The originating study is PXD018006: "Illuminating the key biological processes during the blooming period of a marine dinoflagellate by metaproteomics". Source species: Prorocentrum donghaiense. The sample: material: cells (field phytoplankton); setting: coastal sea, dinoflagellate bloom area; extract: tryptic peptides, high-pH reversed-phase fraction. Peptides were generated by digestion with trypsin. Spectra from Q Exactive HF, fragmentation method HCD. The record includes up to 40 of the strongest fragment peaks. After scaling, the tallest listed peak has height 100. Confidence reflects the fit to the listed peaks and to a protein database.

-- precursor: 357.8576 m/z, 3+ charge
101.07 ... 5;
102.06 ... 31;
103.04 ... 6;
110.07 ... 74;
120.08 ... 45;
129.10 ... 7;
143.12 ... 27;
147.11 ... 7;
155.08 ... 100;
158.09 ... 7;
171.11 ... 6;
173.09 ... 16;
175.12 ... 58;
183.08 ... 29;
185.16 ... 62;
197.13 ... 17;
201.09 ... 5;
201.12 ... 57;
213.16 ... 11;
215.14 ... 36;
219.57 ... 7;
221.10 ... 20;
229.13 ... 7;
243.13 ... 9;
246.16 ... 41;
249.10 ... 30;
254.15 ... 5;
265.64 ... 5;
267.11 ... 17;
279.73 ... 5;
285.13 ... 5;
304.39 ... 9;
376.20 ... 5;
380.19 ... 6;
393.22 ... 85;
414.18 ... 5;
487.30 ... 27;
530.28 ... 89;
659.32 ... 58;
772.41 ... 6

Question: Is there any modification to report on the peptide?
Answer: Modifications to report: none.

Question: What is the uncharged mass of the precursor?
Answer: Neutral mass: 1070.551 Da; formula: (m/z − 1.00728) × 3.

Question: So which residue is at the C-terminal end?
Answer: R, that is, arginine.

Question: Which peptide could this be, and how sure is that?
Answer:
* EAVIEHFAR (prob. 0.99)

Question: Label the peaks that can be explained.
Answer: y4 = 530.28, y3 = 393.22, imm(H) = 110.07, int VI-CO = 185.16, y1 = 175.12, y5 = 659.32, imm(F) = 120.08, y2 = 246.16, int IE-CO = 215.14, a1 = 102.06, int EH-H2O = 249.10, b2-H2O = 183.08, int AV-CO = 143.12, int EH = 267.11, a2 = 173.09, int VI = 213.16, int IE = 243.13, y1-NH3 = 158.09, y2-NH3 = 229.13, int AV = 171.11, y6 = 772.41, int IEH = 380.19, b2 = 201.09, y4++ = 265.64, y3-NH3 = 376.20, int HF = 285.13

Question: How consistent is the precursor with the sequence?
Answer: Using the theoretical m/z of 357.8576, one obtains an error of +0.1 ppm.